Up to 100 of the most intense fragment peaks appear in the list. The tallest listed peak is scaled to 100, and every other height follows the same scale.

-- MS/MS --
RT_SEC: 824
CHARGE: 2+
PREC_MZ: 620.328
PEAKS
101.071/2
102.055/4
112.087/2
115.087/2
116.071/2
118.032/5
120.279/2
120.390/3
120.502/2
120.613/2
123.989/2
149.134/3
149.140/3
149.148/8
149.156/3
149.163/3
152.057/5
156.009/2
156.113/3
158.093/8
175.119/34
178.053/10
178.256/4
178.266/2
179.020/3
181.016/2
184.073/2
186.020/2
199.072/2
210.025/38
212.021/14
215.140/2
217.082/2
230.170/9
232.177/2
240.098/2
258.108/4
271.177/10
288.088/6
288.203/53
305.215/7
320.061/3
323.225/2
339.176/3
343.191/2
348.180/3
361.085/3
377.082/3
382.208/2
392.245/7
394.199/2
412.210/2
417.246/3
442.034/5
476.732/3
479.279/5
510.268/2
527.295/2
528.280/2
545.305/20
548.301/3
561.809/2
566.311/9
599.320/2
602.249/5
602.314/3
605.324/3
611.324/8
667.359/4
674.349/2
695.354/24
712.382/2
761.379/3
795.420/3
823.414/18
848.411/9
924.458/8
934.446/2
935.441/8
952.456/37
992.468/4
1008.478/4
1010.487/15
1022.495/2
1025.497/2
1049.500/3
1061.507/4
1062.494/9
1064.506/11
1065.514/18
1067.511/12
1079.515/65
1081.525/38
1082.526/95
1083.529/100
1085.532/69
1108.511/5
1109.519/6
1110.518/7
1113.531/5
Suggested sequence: (+304.21)-SSSEQELR
Confidence: very strong
Modifications: a TMTpro tag on the N-terminus; Elemental formula: C44[13C]7H87N13[15N]2O20; Monoisotopic mass: 1238.6427 Da; Backbone bonds with an ion: 7 of 7; Source protein: Endophilin-B1 (Sh3glb1, Q9JK48); Protein positions: 189-196; Taxon: Mus musculus; Precursor neutral mass: 1238.641 Da; Residues the ladder does not order: none
Annotated peaks: y1 175.119, y2 288.203, y3 417.246, y4 545.305, y5 674.349, y6 761.379, y7 848.411, b1 392.245, b2 479.279, b3 566.311, b4 695.354, b5 823.414, b6 952.456, y1-NH3 158.093, y2-NH3 271.177, y4-H2O 527.295, y4-NH3 528.280, b3-H2O 548.301, b6-H2O 934.446, a4 667.359, a5 795.420, a6 924.458, parent-H2O^2 611.324, imm(Q) 101.071, imm(E) 102.055, imm(R-NH3) 112.087, cleaved tag 305.215

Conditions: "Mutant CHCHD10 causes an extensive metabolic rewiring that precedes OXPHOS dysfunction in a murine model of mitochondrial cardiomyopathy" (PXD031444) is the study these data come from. Species sampled: Mus musculus. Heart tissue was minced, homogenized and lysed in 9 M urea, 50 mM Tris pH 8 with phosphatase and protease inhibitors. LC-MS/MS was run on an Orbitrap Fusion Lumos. Recorded for this sample: material: heart. Proteins were digested with trypsin. Spectra were acquired by HCD fragmentation; the instrument was Orbitrap Fusion Lumos.